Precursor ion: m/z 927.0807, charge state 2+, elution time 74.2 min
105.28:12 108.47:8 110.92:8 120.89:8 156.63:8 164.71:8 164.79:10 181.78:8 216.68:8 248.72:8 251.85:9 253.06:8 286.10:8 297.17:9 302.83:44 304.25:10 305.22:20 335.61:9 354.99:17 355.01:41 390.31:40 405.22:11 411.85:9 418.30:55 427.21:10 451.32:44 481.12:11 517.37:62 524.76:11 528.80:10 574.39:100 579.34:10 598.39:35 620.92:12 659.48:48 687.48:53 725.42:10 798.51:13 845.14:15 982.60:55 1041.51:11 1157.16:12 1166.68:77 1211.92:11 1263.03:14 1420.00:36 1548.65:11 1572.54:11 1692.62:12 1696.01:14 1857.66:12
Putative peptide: [TMTpro]-IVGIPSPSSLFK[TMTpro] 99%
Molecular formula: C75[13C]14H147N15[15N]4O22
Mass error: +8.1 ppm
Share of listed intensity explained: 55%
Bonds covered: 8 of 11
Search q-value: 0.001
Order not fixed by the main ion series: P5-S6, P7-S8, S9-L10
Explained peaks: b3 = 574.39; y8 = 1166.68; b2 = 517.37; y6 = 982.60; b1 = 418.30; b4 = 687.48; a4 = 659.48; y1 = 451.32; a1 = 390.31; y2 = 598.39; whole tag = 305.22; y4 = 798.51

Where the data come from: Sampled organism(s): Mus musculus. Recorded for this sample: run type: fraction series; material: white adipose tissue; fraction: basic pH reverse phase fraction 19. The sample was digested using trypsin. Fragmentation by HCD; spectra measured on Q Exactive HF.